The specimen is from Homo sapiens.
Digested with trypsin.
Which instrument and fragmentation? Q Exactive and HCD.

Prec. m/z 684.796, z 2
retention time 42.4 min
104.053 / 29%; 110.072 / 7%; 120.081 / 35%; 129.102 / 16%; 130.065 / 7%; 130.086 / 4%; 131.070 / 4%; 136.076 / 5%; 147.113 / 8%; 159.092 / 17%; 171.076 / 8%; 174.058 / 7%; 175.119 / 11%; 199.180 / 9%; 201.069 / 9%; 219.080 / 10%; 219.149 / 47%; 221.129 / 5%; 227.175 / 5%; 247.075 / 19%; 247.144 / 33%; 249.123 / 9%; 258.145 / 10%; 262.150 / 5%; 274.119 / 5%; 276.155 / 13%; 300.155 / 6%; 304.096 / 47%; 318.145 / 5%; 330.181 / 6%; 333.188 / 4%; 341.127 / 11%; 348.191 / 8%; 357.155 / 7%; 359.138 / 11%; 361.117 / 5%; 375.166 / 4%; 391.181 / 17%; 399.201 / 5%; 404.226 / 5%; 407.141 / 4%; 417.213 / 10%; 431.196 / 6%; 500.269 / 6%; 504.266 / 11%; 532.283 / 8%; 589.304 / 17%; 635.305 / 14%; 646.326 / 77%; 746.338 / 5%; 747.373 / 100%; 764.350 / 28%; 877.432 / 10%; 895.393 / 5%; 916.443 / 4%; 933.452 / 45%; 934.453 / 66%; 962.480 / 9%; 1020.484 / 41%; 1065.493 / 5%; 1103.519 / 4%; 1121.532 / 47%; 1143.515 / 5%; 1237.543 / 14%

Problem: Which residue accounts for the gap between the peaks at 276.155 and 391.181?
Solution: The gap comes to 115.026. The residue that fits is aspartate (D), residue mass 115.027.

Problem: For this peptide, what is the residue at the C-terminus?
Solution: Lysine (K).

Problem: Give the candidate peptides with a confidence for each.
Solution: MDGMGIEMIDEK - 0.99

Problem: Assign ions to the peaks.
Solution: 147.11 -> y1 | 276.16 -> y2 | 391.18 -> y3 | 504.27 -> y4 | 635.31 -> y5 | 764.35 -> y6 | 877.43 -> y7 | 934.45 -> y8 | 1065.49 -> y9 | 1237.54 -> y11 | 247.08 -> b2 | 304.10 -> b3 | 129.10 -> y1-H2O | 130.09 -> y1-NH3 | 258.15 -> y2-H2O | 746.34 -> y6-H2O | 916.44 -> y8-H2O | 219.08 -> a2 | 300.16 -> internal-GIE | 361.12 -> internal-DGMG | 431.20 -> internal-MGIE | 104.05 -> immonium M

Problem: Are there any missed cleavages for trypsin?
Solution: Count: 0.